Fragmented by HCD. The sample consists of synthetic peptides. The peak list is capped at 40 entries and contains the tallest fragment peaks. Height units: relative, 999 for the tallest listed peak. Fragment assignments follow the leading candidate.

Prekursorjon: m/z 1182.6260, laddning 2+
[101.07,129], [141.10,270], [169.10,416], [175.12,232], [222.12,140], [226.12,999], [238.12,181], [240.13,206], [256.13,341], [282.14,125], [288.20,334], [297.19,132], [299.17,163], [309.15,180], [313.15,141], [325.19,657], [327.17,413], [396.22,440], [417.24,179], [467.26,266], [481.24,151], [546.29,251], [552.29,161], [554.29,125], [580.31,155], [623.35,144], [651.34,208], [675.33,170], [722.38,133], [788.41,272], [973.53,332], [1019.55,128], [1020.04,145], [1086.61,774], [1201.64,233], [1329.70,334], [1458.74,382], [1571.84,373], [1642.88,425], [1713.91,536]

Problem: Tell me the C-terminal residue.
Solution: Arginine, i.e. R.

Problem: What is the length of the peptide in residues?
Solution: Residues: 22.

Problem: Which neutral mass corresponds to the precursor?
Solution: Take the m/z, subtract 1.00728, multiply what remains by 2, and you get 2363.237 Da.

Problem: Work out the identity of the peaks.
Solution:
mz,ion
175.12,y1
288.20,y2
417.24,y3
546.29,y4
675.33,y5
788.41,y6
973.53,y8
1086.61,y9
1201.64,y10
1329.70,y11
1458.74,y12
1571.84,y13
1642.88,y14
1713.91,y15
1019.55,y18^2+
169.10,b2
240.13,b3
327.17,b4
651.34,b7
722.38,b8
222.12,b3-H2O
309.15,b4-H2O
141.10,a2
299.17,a4
623.35,a7
226.12,int PQ
238.12,int PAS-H2O
256.13,int PAS
313.15,int SPQ
325.19,int PQV
396.22,int PQVA
467.26,int PQVAA
481.24,int PASPQ
580.31,int PASPQV
101.07,imm. Q

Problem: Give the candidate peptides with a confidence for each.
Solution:
1. APASPQVAALEQDLGKLEEELR [99%]

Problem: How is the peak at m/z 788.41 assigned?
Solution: That's y6 at m/z 788.41, in other words the last 6 residues (LEEELR), charge 1+.

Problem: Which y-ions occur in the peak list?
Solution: y1, y2, y3, y4, y5, y6, y8, y9, y10, y11, y12, y13, y14, y15 and y18.